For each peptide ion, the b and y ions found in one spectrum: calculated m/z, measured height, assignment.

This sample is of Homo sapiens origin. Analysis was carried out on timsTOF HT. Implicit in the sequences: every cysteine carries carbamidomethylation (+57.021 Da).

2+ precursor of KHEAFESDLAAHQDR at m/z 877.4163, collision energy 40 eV
266.161 72 b2
395.204 69 b3
466.241 100 b4
925.449 64 y8
1488.671 47 y13

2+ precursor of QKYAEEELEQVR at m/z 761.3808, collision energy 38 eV
420.224 59 b3
531.289 100 y4
773.415 50 y6
902.458 59 y7
1102.537 36 y9
1265.601 44 y10

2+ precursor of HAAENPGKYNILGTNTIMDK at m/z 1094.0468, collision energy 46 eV
393.180 32 y3
409.183 43 b4
523.226 100 b5
607.312 47 y5
620.279 23 b6
677.300 70 b7
721.355 56 y6
822.403 26 y7
992.508 20 y9
1082.501 17 b10
1308.670 19 b12
1664.868 53 y15

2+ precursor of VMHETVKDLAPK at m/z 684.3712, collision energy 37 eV
244.166 59 y2
368.175 56 b3
428.287 36 y4
497.218 44 b4
598.265 100 b5
671.409 25 y6
697.334 43 b6
770.477 51 y7
871.525 16 y8
1000.567 34 y9
1124.577 23 b10

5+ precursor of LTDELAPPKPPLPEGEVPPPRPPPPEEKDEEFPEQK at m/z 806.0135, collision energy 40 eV
459.209 22 b4
483.269 100 b9 2+
501.267 16 y4
572.293 33 b5
643.330 56 b6
704.317 34 y11 2+
777.378 28 y6
906.420 43 y7
1021.447 34 y8
1073.526 19 y18 2+
1122.053 90 y19 2+
1272.720 53 b12
1377.667 32 y24 2+
1407.627 59 y11

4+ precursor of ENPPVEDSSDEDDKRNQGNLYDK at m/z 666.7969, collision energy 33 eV
425.203 55 y3
675.842 100 y11 2+
733.355 35 y12 2+
797.876 43 y13 2+
855.390 19 y14 2+
1064.457 49 y18 2+
1113.991 89 y19 2+

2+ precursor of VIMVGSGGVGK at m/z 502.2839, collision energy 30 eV
204.134 52 y2
213.160 64 b2
344.200 99 b3
360.224 46 y4
417.246 37 y5
504.278 44 y6
561.299 34 y7
660.367 52 y8
701.365 62 b8
791.408 100 y9
904.492 16 y10

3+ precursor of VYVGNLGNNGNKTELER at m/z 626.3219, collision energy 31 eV
263.139 82 b2
362.207 17 b3
417.246 76 y3
419.229 19 b4
445.241 14 y7 2+
530.773 25 y9 2+
533.272 29 b5
546.288 30 y4
587.794 16 y10 2+
616.305 100 y11 2+
646.356 15 b6
647.336 15 y5
672.847 47 y12 2+
729.868 34 y13 2+
730.860 18 b14 2+
758.379 96 y14 2+
775.431 17 y6
807.913 53 y15 2+
889.445 11 y16 2+
889.474 26 y7
946.495 16 y8
988.485 22 b10
1060.538 22 y9
1174.581 18 y10
1231.603 20 y11